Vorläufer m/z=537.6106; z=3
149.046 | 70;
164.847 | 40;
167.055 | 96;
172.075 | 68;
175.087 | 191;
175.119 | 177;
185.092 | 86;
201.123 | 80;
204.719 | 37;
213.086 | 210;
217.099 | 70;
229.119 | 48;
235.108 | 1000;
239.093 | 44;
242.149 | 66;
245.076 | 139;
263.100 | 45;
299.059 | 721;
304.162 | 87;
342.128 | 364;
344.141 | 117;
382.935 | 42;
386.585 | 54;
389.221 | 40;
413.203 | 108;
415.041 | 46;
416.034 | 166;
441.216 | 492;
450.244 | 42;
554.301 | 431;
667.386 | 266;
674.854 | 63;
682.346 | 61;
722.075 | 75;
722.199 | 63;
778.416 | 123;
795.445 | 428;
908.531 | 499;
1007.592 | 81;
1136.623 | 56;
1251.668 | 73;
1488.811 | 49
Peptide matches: {"DFPDEVLQLIHER": "confident, 99%"}
Chemical formula: C72H111N19O23; Monoisotopic mass: 1609.8100 Da; Precursor error: -0.0 ppm; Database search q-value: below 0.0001; Species: Homo sapiens; Residues the ladder does not order: D1-F2
Peaks accounted for: 175.119 (y1), 185.092 (int. PD-CO), 201.123 (int. EV-CO), 213.086 (int. PD), 229.119 (int. EV), 235.108 (a2), 242.149 (int. LQ), 245.076 (int. DE), 263.100 (b2), 304.162 (y2), 342.128 (int. PDE), 344.141 (int. DEV), 389.221 (y6-H2O++), 441.216 (y3), 450.244 (y11+++), 554.301 (y4), 667.386 (y5), 674.854 (y11++), 778.416 (y6-NH3), 795.445 (y6), 908.531 (y7), 1007.592 (y8), 1136.623 (y9), 1251.668 (y10)

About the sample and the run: The sample originates from Homo sapiens. Sample conditions: material: cells; extract: streptavidin pull-down of biotinylated proteins. Cleaved with trypsin. Acquisition was done on Q Exactive HF. Peaks come from MaxQuant's processed lists, in which most multiply charged fragments are given as 1+.